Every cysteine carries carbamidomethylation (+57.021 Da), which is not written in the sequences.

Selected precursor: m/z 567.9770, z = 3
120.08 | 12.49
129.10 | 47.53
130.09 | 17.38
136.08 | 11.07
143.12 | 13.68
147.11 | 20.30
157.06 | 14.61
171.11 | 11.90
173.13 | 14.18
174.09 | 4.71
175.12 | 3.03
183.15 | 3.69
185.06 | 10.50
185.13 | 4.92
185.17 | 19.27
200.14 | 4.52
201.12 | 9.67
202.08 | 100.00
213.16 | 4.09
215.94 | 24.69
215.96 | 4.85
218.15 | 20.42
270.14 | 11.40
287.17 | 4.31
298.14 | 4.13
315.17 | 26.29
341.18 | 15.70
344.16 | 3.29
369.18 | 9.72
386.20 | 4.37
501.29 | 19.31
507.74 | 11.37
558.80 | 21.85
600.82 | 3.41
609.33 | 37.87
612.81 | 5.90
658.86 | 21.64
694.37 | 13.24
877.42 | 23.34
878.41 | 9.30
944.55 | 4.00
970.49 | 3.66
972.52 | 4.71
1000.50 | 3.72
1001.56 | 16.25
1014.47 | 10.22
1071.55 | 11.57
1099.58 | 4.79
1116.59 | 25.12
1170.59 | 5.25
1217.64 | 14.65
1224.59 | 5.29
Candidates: {"SNLAVTN(deam)GGGLRETIAK": 0.99}
PTMs: deamidation on N7; Formula: C71H124N22O26; Calculated mass: 1700.9057 Da; Matched intensity: 68%; Backbone bonds with an ion: 9 of 16; Species: Streptococcus mutans; Observed mass: 1700.909 Da; Residues the ladder does not order: S1-N2, G9-I15
Marked peaks: 129.10 [y1-H2O]; 130.09 [y1-NH3]; 143.12 [internal AV-CO]; 147.11 [y1]; 171.11 [internal AV]; 174.09 [a2]; 185.06 [b2-NH3]; 185.13 [internal LA]; 200.14 [y2-H2O]; 201.12 [y2-NH3]; 202.08 [b2]; 218.15 [y2]; 287.17 [a3]; 298.14 [b3-NH3]; 315.17 [b3]; 369.18 [b4-NH3]; 386.20 [b4]; 501.29 [y10²⁺]; 558.80 [y11²⁺]; 600.82 [y12-NH3²⁺]; 609.33 [y12²⁺]; 658.86 [y13²⁺]; 694.37 [y14²⁺]; 944.55 [y9]; 1001.56 [y10]; 1099.58 [y11-NH3]; 1116.59 [y11]; 1217.64 [y12]

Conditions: The sample analysed here came from Streptococcus mutans serotype C. The sample: material: cytoplasmic membrane; medium: Terleckyj defined medium; genotype: sfp deletion. The protease here was trypsin. The measurements were made on Q Exactive HF.